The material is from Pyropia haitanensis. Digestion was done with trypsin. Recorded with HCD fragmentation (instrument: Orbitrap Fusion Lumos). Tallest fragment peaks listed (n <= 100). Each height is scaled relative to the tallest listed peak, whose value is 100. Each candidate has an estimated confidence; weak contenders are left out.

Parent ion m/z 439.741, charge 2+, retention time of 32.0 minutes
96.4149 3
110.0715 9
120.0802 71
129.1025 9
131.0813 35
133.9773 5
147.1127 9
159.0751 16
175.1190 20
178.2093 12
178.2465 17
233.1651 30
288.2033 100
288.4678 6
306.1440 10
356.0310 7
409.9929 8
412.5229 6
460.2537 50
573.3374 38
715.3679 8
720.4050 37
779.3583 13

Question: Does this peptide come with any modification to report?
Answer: None to report.

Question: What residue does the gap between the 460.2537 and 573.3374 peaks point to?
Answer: Gap of 113.0837 observed, consistent with residue mass 113.0841 for leucine or isoleucine (L/I).

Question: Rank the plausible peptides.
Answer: SAFLGDIR (prob. 98%)

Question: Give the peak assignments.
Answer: imm(F) = 120.08, a2 = 131.08, b2 = 159.08, y1 = 175.12, y2 = 288.20, b3 = 306.14, y4 = 460.25, y5 = 573.34, y6 = 720.41

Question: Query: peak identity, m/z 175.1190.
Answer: m/z 175.1190: y1, the last residue (R), charge 1+.

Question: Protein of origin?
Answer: Uncharacterized protein (I4F81_000527, A0ACC3BJZ7, Pyropia yezoensis), residues 625 to 632; it is shared, with other genes numbering 1.